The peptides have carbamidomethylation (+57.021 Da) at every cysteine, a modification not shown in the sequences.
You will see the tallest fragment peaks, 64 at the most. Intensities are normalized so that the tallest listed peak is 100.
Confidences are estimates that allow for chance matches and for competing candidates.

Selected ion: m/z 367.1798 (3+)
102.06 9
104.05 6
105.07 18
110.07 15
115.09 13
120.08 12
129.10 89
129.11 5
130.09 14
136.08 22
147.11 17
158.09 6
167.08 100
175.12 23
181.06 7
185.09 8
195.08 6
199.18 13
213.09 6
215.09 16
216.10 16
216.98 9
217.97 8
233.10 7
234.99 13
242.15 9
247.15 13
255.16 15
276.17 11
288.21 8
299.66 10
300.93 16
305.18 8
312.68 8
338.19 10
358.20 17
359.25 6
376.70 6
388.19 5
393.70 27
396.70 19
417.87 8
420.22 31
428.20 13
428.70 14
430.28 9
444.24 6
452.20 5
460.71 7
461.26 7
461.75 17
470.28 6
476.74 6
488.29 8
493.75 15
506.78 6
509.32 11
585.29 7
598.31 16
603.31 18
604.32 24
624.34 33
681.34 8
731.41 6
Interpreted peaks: y1 at 147.11, y4 at 509.32, y4^2 at 255.16, y5 at 624.34, y5^2 at 312.68, y6^2 at 376.70, y7^2 at 420.22, y1-18 at 129.10, y1-17 at 130.09, y8-18^2 at 476.74, a1 at 102.06, a2 at 233.10, Imm-M at 104.05, Imm-F at 120.08
First choice: EMSQDSFKK - very high
PTMs: none
Mass error: +14.5 ppm
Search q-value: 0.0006
Source protein: DUF3887 domain-containing protein (RAK27_10010, A0AAW9JQP0)
Protein positions: 69-77
Taxon: Carnobacterium maltaromaticum

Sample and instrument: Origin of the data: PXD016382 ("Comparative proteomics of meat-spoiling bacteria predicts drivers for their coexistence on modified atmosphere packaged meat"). The sample: material: bacterial cells; medium: meat simulation medium; time: exponential growth phase. Digestion protease: trypsin. Which instrument and fragmentation? Q Exactive HF-X and HCD.